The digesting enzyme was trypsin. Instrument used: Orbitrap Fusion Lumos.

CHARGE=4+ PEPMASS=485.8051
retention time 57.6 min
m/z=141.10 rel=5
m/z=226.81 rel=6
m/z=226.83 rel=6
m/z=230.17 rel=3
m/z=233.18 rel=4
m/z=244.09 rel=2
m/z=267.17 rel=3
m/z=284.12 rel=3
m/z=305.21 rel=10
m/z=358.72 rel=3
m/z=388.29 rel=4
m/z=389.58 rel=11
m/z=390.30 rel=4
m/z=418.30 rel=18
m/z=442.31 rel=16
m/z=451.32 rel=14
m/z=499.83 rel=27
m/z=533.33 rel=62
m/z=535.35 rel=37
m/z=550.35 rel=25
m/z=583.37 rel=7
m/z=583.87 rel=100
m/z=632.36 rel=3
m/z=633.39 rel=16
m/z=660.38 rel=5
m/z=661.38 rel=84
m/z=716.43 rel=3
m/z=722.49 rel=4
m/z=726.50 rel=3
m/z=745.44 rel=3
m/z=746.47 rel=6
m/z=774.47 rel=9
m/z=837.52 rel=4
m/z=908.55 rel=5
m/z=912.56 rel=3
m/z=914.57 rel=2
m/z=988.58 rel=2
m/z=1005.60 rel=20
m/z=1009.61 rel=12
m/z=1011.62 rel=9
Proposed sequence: [TMTpro]-LDQLPADK[TMTpro]K[TMTpro]
Assignment confidence: confident
Other contenders: nothing close
Precursor mass error: -0.6 ppm
Matched intensity: 75%
Bonds covered: 8 of 8
Neutral mass: 1939.191 Da
Order not fixed by the main ion series: none
Peak identities:
DQ internal 244.09
PAD internal 284.12
intact tag 305.21
y5(3+) 389.58
a1 390.30
b1 418.30
y2(2+) 442.31
y1 451.32
y3(2+) 499.83
b2 533.33
y4(2+) 535.35
y5(2+) 583.87
a3 633.39
b3 661.38
PADK[TMTpro] internal 716.43
b8(2+) 745.44
a4 746.47
b4 774.47